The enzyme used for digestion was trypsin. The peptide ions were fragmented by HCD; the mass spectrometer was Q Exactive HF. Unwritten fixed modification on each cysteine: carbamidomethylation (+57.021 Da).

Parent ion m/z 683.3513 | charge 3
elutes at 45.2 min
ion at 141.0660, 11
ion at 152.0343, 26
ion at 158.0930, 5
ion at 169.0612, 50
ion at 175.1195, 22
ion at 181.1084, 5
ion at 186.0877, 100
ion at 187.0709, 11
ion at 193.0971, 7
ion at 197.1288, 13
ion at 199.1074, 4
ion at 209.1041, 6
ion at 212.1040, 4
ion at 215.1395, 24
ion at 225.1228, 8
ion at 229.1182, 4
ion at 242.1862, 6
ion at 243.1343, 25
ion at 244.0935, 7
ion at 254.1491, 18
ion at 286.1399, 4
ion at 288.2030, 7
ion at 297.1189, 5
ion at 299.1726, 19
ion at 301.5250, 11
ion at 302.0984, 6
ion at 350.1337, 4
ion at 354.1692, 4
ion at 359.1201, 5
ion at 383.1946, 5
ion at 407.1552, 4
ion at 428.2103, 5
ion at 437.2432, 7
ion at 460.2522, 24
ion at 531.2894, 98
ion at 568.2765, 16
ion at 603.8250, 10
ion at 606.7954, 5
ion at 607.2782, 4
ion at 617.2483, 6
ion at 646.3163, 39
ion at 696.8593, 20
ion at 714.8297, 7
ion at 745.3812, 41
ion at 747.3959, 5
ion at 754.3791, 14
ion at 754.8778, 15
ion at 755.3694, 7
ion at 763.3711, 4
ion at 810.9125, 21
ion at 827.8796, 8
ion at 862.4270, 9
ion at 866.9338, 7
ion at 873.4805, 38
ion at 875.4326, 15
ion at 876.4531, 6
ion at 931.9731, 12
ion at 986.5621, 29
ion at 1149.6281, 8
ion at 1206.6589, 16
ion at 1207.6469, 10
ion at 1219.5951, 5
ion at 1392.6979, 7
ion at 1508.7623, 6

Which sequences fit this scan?
GQLELDGEGYLKVDAPSTR (near certain, 99%)

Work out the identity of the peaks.
158.09: a2
169.06: b2-NH3
175.12: y1
186.09: b2
187.07: internal-GE
215.14: internal-LE-CO
225.12: internal-LE-H2O
229.12: internal-LD
242.19: internal-LK
243.13: internal-LE
244.09: internal-GEG
286.14: internal-LDG
299.17: b3
302.10: internal-DGE
350.13: internal-EGY
359.12: internal-DGEG
383.19: internal-VDAP
407.16: internal-GEGY
428.21: b4
437.24: y8²⁺
460.25: y4
531.29: y5
603.83: y11²⁺
646.32: y6
696.86: y13²⁺
745.38: y7
754.38: y14²⁺
754.88: y14²⁺ isotope
810.91: y15²⁺
866.93: y16-NH3²⁺
873.48: y8
875.43: y16²⁺
931.97: y17²⁺
986.56: y9
1149.63: y10
1206.66: y11
1392.70: y13

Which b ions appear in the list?
b2, b3 and b4.

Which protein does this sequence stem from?
Thioredoxin reductase (trxB, A0ABY6I8M1), residues 250 to 268.